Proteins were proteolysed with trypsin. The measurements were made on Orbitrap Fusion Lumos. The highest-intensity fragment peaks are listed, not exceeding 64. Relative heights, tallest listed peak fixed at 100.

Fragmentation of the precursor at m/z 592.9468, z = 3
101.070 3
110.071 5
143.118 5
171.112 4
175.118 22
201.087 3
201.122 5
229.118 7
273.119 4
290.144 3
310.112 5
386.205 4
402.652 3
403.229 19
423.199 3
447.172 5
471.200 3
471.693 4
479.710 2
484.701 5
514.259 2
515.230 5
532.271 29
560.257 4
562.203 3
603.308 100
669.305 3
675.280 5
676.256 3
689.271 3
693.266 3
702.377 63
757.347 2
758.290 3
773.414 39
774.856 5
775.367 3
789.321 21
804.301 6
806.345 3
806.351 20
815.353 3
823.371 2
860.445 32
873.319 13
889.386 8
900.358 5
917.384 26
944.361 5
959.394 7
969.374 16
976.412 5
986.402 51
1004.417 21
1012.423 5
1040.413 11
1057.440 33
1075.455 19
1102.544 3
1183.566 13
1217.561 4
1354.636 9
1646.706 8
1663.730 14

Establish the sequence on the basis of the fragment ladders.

In neutral form, the 3+ precursor at m/z 592.9468 has a mass of 1775.819 Da.

y ladder, starting at 19.018 for water plus a proton, read from the C-terminus:
y1 175.118: +156.100 = R
y2 290.144: +115.026 = D
y3 403.229: +113.085 = L/I
y4 532.271: +129.042 = E
y5 603.308: +71.037 = A
y6 702.377: +99.069 = V
y7 773.414: +71.037 = A
y8 860.445: +87.031 = S
y10 1102.544: +242.099 = possibly N + Q
y11 1217.561: +115.017 = D
y12 1354.636: +137.075 = H
y(n) 1663.730: +309.094 = an unread stretch
MH+ minus the last y ion: 113.10 = L/I

Starting from a proton (1.007), the b series reads from the N-terminus:
b2 229.118: +228.111 = possibly D + L/I, or E + V, or M + P
b4 423.199: +194.081 = possibly G + H
b5 560.257: +137.058 = H
b6 675.280: +115.023 = D
b7 789.321: +114.041 = N
b8 917.384: +128.063 = Q
b9 1004.417: +87.033 = S
b10 1075.455: +71.038 = A

The complement of y 1663.730 lies 115.01 from b 229.118: D

The steps fix LD(194.081 Da)HDNQSAVAELDR, where a mass stands for residues that they leave open. Any L could be I.

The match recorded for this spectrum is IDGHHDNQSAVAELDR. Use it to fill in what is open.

GH weighs 194.080, for the gap of 194.081.
Whole peptide: calculated 1775.819 Da, measured 1775.819.

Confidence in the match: 0.99
Peaks accounted for:
immonium Q 101.07
immonium H 110.07
internal AV-CO 143.12
internal AV 171.11
y1 175.12
internal AE 201.09
a2 201.12
b2 229.12
y2-NH3 273.12
y2 290.14
internal DGH 310.11
y3-NH3 386.21
y3 403.23
b4 423.20
internal DGHH 447.17
y4-H2O 514.26
y4 532.27
b5 560.26
y5 603.31
y12-NH3++ 669.31
b6 675.28
y6 702.38
y7 773.41
y14++ 774.86
b7 789.32
y15-H2O++ 823.37
y8 860.45
a8 889.39
b8-NH3 900.36
b8 917.38
b9-H2O 986.40
b9 1004.42
b10-H2O 1057.44
b10 1075.46
y10 1102.54
y11 1217.56
y12 1354.64
y15-NH3 1646.71
y15 1663.73